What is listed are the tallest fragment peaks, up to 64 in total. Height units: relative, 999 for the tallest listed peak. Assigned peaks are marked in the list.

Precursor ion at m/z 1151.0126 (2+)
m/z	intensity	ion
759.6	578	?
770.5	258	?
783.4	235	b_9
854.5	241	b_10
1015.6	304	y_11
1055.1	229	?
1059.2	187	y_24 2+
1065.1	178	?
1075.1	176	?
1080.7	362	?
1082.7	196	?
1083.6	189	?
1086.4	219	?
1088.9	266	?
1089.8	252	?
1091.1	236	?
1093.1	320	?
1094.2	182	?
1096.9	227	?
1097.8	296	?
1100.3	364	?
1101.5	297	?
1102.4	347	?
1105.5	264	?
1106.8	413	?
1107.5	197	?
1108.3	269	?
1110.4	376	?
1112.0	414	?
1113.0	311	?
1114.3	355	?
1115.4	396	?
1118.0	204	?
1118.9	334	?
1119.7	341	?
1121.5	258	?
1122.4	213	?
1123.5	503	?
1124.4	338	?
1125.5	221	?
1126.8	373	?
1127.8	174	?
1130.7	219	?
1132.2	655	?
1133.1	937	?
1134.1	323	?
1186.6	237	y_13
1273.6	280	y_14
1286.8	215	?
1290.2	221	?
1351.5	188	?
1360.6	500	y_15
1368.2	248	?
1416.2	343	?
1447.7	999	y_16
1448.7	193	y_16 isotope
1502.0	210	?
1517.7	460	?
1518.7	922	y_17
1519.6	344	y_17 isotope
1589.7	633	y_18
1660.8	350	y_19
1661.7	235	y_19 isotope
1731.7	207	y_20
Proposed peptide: LAAENAAAAASSSGNSSSSGSSSSSR
Assignment confidence: highly likely, 90%
Close rivals: n/a
PTMs: none
Precursor mass error: -0.3 ppm
Intensity explained: 28%
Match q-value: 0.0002
Stretches of unproven order: L1-A2, A3-A6, G14-N15, S16-R26

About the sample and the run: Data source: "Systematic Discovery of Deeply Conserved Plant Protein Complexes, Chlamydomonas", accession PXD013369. The sample comes from Chlamydomonas reinhardtii. The sample: run type: fraction series; material: whole cells; fraction: 50. The protease used was trypsin. The experiment used CID for fragmentation. Fragment tolerance: 0.5 m/z.